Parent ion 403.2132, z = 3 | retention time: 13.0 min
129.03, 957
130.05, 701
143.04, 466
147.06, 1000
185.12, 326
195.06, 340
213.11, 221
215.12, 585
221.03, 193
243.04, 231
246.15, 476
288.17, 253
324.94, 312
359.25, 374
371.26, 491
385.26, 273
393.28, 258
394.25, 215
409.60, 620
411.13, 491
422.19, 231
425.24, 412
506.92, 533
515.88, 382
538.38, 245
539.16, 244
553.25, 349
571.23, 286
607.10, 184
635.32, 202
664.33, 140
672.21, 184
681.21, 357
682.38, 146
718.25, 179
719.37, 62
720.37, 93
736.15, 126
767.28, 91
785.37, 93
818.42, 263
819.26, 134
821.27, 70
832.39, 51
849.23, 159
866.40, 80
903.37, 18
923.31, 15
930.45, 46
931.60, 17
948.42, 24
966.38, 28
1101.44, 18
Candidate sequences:
1) LEM[Oxidation]HQGHLVK 0.99
Modifications: oxidation on M3
Backbone bonds with an ion: 6 of 9
Observed mass: 1206.618 Da
Residues the ladder does not order: L1-E2, H4-Q5, G6-H7
Assigned peaks: 129.03 = y1-H2O; 147.06 = y1; 185.12 = y5³⁺; 215.12 = a2; 243.04 = b2; 246.15 = y2; 359.25 = y3; 409.60 = y7²⁺; 425.24 = b7²⁺; 553.25 = y5; 664.33 = y6-NH3; 818.42 = y7; 819.26 = y7 iso1; 821.27 = a7; 832.39 = b7-NH3; 849.23 = b7; 948.42 = y8-NH3

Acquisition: The enzyme used for digestion was trypsin. Spectra were acquired by HCD fragmentation; the instrument was Orbitrap Fusion. The fragment scans are low resolution (about ±0.5 m/z).